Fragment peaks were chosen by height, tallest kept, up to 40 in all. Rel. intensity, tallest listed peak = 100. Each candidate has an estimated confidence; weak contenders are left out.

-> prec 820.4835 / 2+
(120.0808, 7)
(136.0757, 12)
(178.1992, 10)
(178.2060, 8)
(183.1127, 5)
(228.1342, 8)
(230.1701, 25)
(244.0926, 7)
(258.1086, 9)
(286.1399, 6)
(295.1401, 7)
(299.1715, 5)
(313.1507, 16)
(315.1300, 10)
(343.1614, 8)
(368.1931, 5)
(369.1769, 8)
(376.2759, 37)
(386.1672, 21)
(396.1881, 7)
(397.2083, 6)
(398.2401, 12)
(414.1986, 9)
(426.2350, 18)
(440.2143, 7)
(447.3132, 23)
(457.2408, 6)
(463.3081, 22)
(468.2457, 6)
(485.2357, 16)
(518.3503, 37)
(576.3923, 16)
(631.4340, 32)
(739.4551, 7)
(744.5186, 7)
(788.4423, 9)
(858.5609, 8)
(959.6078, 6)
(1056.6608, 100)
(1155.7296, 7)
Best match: GAVDAAVPTNIIAAK[TMT6plex] (prob. 0.99)
Modified residues: a TMT 6/10/11-plex tag on K15
Elemental formula: C70[13C]4H127N18[15N]O22
Calculated mass: 1638.9508 Da
Matched intensity: 68%
Bonds covered: 12 of 14
Precursor neutral mass: 1638.952 Da
Identified fragments:
ion	m/z
b3	228.1342
whole tag	230.1701
int DAA	258.1086
int AVD	286.1399
int PTN-H2O	295.1401
int PTN	313.1507
b4	343.1614
y1	376.2759
b5-H2O	396.1881
b5	414.1986
int PTNI	426.2350
y2	447.3132
a6	457.2408
b6	485.2357
y3	518.3503
y4	631.4340
y5	744.5186
y6	858.5609
y7	959.6078
y8	1056.6608
y9	1155.7296

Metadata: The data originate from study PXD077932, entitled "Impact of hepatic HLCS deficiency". The sample analysed here came from Mus musculus. Recorded for this sample: run type: fraction series; material: liver; genotype: Hlcs floxed; time: 24 h fasted; tmt mix: eGFP-injected control and iCre-injected Hlcs liver knockout; fraction: 14. The protein sample was treated with trypsin for digestion. Recorded with HCD fragmentation (instrument: Orbitrap Fusion Lumos).